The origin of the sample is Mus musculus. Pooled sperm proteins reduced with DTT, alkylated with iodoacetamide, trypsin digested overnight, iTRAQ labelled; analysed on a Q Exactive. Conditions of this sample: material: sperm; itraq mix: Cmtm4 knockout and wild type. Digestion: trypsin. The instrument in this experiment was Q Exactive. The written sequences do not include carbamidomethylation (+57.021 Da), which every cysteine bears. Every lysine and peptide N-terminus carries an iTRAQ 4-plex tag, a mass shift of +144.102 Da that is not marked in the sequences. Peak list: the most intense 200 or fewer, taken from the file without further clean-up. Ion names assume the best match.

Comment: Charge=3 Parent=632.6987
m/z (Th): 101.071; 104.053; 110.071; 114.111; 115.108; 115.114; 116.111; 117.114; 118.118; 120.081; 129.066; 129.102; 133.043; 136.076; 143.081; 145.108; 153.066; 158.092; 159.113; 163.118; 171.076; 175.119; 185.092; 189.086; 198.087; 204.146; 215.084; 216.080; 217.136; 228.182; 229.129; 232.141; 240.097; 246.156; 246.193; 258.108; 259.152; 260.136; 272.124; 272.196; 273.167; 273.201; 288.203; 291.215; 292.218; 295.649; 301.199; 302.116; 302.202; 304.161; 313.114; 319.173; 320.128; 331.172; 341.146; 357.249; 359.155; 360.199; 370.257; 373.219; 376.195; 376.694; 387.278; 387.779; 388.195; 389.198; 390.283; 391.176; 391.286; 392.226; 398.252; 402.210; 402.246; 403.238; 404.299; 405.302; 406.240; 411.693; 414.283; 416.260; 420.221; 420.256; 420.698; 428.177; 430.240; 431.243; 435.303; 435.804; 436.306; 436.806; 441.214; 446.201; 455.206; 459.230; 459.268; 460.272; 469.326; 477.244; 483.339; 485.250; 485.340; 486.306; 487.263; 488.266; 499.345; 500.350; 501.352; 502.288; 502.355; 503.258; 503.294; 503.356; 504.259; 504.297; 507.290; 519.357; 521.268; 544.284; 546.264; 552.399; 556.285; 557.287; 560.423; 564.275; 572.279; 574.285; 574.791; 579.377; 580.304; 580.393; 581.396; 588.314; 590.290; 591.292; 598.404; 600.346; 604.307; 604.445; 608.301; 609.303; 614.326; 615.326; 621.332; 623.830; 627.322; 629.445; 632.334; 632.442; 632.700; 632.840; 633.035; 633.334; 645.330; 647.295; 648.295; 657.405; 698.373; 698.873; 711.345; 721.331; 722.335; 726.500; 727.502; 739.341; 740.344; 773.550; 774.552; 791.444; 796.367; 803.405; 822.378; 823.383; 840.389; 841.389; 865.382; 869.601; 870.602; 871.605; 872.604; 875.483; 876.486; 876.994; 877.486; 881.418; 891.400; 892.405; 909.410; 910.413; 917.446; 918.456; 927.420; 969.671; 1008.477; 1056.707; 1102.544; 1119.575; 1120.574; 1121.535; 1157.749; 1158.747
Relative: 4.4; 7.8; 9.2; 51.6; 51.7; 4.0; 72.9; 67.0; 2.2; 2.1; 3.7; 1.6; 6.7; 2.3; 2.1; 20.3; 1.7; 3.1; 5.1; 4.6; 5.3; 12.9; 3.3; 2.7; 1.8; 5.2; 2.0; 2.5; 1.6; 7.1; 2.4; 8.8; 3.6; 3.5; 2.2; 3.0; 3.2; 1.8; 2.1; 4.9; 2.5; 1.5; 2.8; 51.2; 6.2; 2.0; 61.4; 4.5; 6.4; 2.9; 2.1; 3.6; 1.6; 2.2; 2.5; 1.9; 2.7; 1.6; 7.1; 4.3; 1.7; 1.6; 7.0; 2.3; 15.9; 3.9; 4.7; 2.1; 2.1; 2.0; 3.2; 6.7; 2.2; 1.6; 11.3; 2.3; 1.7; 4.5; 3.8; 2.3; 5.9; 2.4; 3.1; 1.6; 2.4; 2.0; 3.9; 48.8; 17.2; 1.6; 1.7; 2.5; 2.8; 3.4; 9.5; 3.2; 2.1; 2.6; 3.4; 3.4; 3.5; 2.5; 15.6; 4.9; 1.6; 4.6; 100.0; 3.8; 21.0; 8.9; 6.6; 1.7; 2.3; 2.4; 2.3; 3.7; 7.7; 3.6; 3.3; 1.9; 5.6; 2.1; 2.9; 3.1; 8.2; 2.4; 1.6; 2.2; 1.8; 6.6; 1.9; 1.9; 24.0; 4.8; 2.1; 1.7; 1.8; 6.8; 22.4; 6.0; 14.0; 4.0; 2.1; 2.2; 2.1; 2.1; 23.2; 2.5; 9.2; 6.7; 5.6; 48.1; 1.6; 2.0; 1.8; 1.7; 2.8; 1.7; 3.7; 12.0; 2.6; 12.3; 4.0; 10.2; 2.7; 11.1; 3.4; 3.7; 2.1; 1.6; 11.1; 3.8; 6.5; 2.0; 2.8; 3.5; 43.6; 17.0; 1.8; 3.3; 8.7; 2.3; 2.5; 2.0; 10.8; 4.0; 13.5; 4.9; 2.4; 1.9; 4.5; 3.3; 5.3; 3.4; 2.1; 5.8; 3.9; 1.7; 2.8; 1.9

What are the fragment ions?
  291.215 y1
  404.299 y2
  501.352 y3
  773.550 y4
  387.278 y4²⁺
  870.602 y5
  435.804 y5²⁺
  969.671 y6
  485.340 y6²⁺
  1056.707 y7
  1157.749 y8
  579.377 y8²⁺
  232.141 b1
  319.173 b2
  420.221 b3
  521.268 b4
  608.301 b5
  739.341 b6
  840.389 b7
  927.420 b8
  698.373 b11²⁺
  483.339 y3-H2O
  402.210 b3-H2O
  503.258 b4-H2O
  590.290 b5-H2O
  721.331 b6-H2O
  822.378 b7-H2O
  909.410 b8-H2O
  1008.477 b9-H2O
  204.146 a1
  392.226 a3
  580.304 a5
  711.345 a6
  632.700 p³⁺
  171.076 int(ST-H2O)
  189.086 int(ST)
  302.116 int(TSM-H2O)
  320.128 int(TSM)
  370.257 int(PK)
  469.326 int(VPK)
  580.393 int(PKPL)
  104.053 immonium M
  145.108 whole tag
  114.111 tag reporter
  115.108 tag reporter
  115.114 tag reporter
  116.111 tag reporter
  117.114 tag reporter
  118.118 tag reporter 13C
  292.218 y1 13C
  387.779 y4²⁺ 13C
  405.302 y2 13C
  436.306 y5²⁺ 13C
  436.806 y5²⁺ 13C2
  502.355 y3 13C
  503.356 y3 13C2
  504.259 b4-H2O 13C
  581.396 int(PKPL) 13C
  591.292 b5-H2O 13C
  609.303 b5 13C
  633.035 p³⁺ 13C
  698.873 b11²⁺ 13C
  722.335 b6-H2O 13C
  740.344 b6 13C
  774.552 y4 13C
  823.383 b7-H2O 13C
  841.389 b7 13C
  871.605 y5 13C
  872.604 y5 13C2
  910.413 b8-H2O 13C
  1158.747 y8 13C

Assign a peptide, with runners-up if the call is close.
SSTTSMTSVPKPLK
Probability correct: 0.99

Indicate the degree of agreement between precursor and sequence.
theoretical_mz=632.6994; error=-1.1 ppm.

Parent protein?
26S proteasome non-ATPase regulatory subunit 2 (Psmd2, Q8VDM4), residues 84 to 97.